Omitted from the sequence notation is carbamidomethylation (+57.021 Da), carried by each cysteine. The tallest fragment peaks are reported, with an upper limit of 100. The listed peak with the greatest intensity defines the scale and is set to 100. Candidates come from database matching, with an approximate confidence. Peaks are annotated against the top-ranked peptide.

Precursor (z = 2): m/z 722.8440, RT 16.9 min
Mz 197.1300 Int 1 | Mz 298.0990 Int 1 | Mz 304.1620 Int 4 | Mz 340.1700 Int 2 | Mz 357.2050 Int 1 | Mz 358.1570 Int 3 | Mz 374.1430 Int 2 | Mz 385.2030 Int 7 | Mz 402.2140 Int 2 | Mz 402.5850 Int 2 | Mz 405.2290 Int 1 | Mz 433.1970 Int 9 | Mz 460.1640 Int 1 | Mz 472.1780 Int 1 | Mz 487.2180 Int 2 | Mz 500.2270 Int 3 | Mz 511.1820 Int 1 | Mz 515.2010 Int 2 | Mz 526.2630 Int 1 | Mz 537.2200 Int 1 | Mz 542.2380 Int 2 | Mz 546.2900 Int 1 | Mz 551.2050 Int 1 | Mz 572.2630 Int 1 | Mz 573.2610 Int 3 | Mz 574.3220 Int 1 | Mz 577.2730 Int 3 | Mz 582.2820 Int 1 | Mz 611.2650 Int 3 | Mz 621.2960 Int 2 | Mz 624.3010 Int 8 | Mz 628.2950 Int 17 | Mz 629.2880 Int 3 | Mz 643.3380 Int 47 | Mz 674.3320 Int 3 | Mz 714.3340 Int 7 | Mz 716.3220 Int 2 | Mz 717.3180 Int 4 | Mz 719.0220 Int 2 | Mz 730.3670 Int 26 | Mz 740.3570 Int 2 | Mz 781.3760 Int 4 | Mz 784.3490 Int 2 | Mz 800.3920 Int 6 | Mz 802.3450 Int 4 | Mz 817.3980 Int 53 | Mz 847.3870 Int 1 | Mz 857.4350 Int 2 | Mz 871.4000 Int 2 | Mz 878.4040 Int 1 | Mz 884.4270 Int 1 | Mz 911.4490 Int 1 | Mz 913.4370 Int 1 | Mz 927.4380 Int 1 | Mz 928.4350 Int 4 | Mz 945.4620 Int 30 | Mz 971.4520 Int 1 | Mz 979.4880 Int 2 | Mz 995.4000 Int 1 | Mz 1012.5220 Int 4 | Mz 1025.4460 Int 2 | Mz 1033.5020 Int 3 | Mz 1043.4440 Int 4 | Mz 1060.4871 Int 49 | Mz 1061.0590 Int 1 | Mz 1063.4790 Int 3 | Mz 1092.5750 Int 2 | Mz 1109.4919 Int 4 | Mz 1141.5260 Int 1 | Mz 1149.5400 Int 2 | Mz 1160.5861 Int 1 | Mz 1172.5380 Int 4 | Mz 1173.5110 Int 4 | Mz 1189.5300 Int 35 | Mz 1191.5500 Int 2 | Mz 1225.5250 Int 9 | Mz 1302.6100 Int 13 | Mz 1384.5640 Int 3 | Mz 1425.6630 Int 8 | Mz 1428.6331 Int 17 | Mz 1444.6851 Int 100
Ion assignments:
| m/z | ion |
|---|---|
| 304.16 | y2 |
| 433.20 | y3 |
| 546.29 | y4 |
| 643.34 | y5 |
| 730.37 | y6 |
| 817.40 | y7 |
| 945.46 | y8 |
| 1060.49 | y9 |
| 1189.53 | y10 |
| 1302.61 | y11 |
| 385.20 | b4 |
| 500.23 | b5 |
| 628.30 | b6 |
| 802.35 | b8 |
| 1141.53 | b11 |
| 800.39 | y7-NH3 |
| 927.44 | y8-H2O |
| 928.44 | y8-NH3 |
| 1043.44 | y9-NH3 |
| 611.27 | b6-NH3 |
| 784.35 | b8-H2O |
| 714.33 | precursor-NH3^2+ |
| 1444.69 | precursor |
| 358.16 | internal-LED |
| 460.16 | internal-EDQS |
Rank 1: AALEDQSSPIEER
ID confidence: secure, 99%
Precursor error: -7.4 ppm | Matched intensity: 74% | Cleavages seen: 10 of 12 | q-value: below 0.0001 | Protein's organism: Periconia digitata | Order taken from the database: E12-R13

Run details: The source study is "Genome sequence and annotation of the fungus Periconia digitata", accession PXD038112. Origin (species): Periconia digitata. The protease here was trypsin. Acquisition instrument: timsTOF Pro.